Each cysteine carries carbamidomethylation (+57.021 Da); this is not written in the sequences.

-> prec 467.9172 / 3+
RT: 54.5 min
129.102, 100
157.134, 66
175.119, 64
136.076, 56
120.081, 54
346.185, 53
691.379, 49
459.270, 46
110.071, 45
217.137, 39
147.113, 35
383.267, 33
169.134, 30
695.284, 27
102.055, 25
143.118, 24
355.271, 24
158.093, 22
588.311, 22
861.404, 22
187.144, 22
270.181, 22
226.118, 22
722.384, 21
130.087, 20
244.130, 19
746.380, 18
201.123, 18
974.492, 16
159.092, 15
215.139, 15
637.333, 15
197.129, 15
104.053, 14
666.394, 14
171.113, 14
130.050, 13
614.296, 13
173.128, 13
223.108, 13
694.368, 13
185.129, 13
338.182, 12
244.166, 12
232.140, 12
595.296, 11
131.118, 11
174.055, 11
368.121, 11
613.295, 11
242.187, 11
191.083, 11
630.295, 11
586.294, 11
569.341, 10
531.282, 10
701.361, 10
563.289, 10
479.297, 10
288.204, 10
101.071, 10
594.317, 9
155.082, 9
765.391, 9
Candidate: AIDKLDGTEINGR [99%]
Mods: none
Mass error: +2.7 ppm
Cleavages seen: 9 of 12
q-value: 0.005
Measured neutral mass: 1400.730 Da
What each peak is:
y1 175.12
y2 232.14
y3 346.19
y4 459.27
y5 588.31
y7 746.38
y8 861.40
y9 974.49
b2 185.13
y1-NH3 158.09
a2 157.13
imm. E 102.06

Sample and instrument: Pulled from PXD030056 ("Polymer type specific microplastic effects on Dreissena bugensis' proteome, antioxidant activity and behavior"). Sample organism: Dreissena rostriformis bugensis. Proteolysis: trypsin. Acquisition was done on Q Exactive HF-X.